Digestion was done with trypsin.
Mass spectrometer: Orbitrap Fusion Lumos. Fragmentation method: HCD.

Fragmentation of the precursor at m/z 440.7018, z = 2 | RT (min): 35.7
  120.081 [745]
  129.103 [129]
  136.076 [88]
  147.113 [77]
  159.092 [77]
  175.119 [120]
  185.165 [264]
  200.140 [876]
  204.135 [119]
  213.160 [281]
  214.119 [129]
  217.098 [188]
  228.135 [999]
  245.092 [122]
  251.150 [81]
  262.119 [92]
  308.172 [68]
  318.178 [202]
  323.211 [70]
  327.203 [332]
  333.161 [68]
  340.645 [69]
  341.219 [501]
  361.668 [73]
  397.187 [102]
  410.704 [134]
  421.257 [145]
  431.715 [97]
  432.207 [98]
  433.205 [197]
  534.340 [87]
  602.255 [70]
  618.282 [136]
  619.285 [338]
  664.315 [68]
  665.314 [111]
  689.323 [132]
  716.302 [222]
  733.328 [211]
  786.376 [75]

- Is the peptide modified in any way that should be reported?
  The answer is no.

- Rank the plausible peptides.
  FNWDNGK, probability 0.99

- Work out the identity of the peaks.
  120.08 → imm(F)
129.10 → y1-H2O
147.11 → y1
159.09 → imm(W)
204.14 → y2
245.09 → b2-NH3
262.12 → b2
318.18 → y3
433.21 → y4
602.26 → y5-NH3
619.29 → y5
716.30 → y6-NH3
733.33 → y6
Likely also present: HLGLIPAAENER/3 at m/z 440.57, with y1 175.12, b2 251.15, b3 308.17, b4 421.26, b5 534.34, y5 618.28, y6 689.32, y7 786.38